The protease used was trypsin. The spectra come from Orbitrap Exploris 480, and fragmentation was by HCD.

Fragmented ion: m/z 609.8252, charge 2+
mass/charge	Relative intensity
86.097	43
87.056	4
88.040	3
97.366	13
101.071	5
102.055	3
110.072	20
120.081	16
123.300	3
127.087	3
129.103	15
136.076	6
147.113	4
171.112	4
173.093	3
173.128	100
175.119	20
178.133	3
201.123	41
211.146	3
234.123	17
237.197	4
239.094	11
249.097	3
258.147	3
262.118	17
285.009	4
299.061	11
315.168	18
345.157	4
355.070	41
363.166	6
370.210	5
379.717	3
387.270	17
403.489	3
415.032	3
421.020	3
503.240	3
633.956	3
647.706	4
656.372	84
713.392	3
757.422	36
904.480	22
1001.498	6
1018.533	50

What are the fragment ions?
y1 +R = 175.119; y3 +LV = 387.270; y6 +PGD = 656.372; y7 +T = 757.422; y8 +F = 904.480; y9 +N = 1018.533; b2 +TV = 201.123; b3 +N = 315.168; y7-H2O^2+ = 370.210; y9-NH3 = 1001.498; a2 = 173.128; NF-CO internal = 234.123; NF internal = 262.118; NFT-H2O internal = 345.157; NFT internal = 363.166; immonium L/I = 86.097; immonium N = 87.056; immonium D = 88.040; immonium F = 120.081

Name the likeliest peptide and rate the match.
TVNFTPGDLVR
Reliability: near certain, 99%